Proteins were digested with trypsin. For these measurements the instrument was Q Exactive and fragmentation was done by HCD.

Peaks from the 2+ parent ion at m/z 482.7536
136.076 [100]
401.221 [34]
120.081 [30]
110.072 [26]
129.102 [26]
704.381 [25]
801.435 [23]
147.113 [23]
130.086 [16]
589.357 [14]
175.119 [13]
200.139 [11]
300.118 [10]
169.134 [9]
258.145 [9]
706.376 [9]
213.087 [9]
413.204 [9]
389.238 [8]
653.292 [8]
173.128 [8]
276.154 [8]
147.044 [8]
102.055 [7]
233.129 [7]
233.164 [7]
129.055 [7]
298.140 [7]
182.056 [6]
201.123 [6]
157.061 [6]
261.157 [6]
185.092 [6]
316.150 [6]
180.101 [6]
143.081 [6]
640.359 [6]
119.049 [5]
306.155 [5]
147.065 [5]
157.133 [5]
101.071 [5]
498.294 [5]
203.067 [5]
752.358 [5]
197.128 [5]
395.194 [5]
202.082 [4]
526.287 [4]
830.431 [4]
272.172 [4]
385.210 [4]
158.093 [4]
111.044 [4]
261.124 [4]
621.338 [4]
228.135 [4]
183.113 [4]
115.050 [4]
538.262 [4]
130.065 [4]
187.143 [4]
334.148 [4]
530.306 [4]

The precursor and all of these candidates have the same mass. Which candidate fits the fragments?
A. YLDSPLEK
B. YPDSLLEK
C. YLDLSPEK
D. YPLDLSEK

The answer is B. Matched b and y fragment ions: 5 for A, 8 for B, 4 for C and 6 for D.

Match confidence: almost certain
Marked peaks: Imm-E = 102.055 | y1-H2O = 129.102 | y1-NH3 = 130.086 | Imm-Y = 136.076 | y1 = 147.113 | internal SL-CO = 173.128 | internal SL-H2O = 183.113 | internal PD-CO = 185.092 | internal SL = 201.123 | internal DS = 203.067 | internal PD = 213.087 | a2 = 233.129 | y2-H2O = 258.145 | b2 = 261.124 | y2 = 276.154 | internal DSL-H2O = 298.140 | internal PDS = 300.118 | internal DSL = 316.150 | y3 = 389.238 | y7²⁺ = 401.221 | internal PDSL = 413.204 | internal PDSLL = 526.287 | y5 = 589.357 | y6 = 704.381 | y7 = 801.435